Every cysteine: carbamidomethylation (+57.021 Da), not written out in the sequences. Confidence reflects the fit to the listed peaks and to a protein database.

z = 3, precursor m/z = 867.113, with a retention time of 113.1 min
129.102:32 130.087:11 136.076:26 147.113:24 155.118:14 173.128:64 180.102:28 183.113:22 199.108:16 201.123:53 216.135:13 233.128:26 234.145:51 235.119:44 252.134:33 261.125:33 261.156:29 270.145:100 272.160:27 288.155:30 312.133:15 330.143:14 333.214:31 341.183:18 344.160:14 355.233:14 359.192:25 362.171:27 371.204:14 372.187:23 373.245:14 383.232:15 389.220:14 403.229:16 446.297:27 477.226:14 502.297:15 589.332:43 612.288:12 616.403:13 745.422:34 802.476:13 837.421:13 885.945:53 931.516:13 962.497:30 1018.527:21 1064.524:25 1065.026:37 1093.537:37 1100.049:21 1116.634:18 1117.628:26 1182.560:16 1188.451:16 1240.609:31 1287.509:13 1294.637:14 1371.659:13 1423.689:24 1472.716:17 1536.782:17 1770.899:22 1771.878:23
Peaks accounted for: 147.113: y1 +K, 261.156: y2 +N, 389.220: y3 +Q, 502.297: y4 +L, 589.332: y5 +S, 745.422: y7 +GV, 931.516: y8 +W, 1018.527: y9 +S, 1294.637: y11 +FE, 1423.689: y12 +E, 1536.782: y13 +I, 837.421: y14++ +H, 1770.899: y15 +P, 885.945: y15++, 1064.524: y20++, 1100.049: y21++ +A, 201.123: b2 +LS, 288.155: b3 +S, 129.102: y1-H2O, 130.087: y1-NH3, 371.204: y3-H2O, 372.187: y3-NH3, 183.113: b2-H2O, 270.145: b3-H2O, 383.232: b4-H2O, 173.128: a2, 235.119: internal-PH, 272.160: internal-SLA, 341.183: internal-GSVP, 359.192: internal-SSLA, 1065.026: y20++ isotope
Call: LSSLAGGGSVPHIEFESWGVSLQNK
P(correct): 99%
Close rivals: n/a
PTMs: none
Calculated monoisotopic mass: 2598.3078 Da
Matched intensity: 56%
Source protein: L-seryl-tRNA(Sec) selenium transferase (selA, A0AAI8MKB4)
Position in protein: 394-418
Probable second peptide in the scan: YPTMFMCADAVIVSK (2+), giving 234.145: y2, 261.125: b2, 333.214: y3, 362.171: b3, 446.297: y4, 616.403: y6, 962.497: y9, 1093.537: y10, 1188.451: b10, 1240.609: y11

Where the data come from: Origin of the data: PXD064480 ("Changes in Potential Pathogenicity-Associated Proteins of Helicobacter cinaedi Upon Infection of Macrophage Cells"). Biological source: Helicobacter cinaedi CCUG 18818 = ATCC BAA-847. Recorded for this sample: strain: ATCC BAA-847. Digestion of the proteins employed trypsin. For these measurements the instrument was Q Exactive HF.